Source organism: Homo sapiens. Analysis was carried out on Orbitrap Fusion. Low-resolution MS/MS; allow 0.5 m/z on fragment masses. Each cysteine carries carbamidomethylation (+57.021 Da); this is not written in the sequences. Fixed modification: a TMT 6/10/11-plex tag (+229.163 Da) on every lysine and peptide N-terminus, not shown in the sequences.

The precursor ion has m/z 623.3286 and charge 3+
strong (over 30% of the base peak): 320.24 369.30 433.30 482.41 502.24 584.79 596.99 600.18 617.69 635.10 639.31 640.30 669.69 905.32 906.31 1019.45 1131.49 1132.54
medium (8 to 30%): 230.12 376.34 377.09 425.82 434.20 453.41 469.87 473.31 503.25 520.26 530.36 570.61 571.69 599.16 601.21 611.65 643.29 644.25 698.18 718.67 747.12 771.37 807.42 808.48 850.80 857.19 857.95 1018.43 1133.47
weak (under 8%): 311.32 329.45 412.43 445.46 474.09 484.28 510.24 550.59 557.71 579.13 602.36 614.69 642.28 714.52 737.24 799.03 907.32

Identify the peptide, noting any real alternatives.
INEGFDLLHS[Phospho]GK 0.99

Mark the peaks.
320.24 = y(4)-H3PO4++ | 369.30 = y(4)++ | 425.82 = y(5)++ | 433.30 = y(2) or y(6)-H3PO4++ | 453.41 = b(6)++ | 473.31 = y(6)-H2O++ | 482.41 = y(6)++ | 502.24 = y(3)-H3PO4 | 503.25 = y(3)-H3PO4 M+1 | 600.18 = y(3) | 601.21 = y(3) M+1 | 635.10 = b(9)++ | 639.31 = y(4)-H3PO4 | 642.28 = y(9)++ | 643.29 = b(4) | 714.52 = y(11)-H3PO4++ | 718.67 = b(10)++ | 737.24 = y(4) | 747.12 = b(11)++ | 905.32 = b(6) | 1018.43 = b(7) | 1131.49 = b(8)

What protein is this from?
Alcohol dehydrogenase 1A (ADH1A, P07327), residues 356 to 367 (shared; other genes: 1).

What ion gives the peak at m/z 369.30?
At m/z 369.30: y(4)++, corresponding to the last 4 residues (HSGK), charge 2+.

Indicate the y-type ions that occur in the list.
y3, y4, y5, y6 and y9.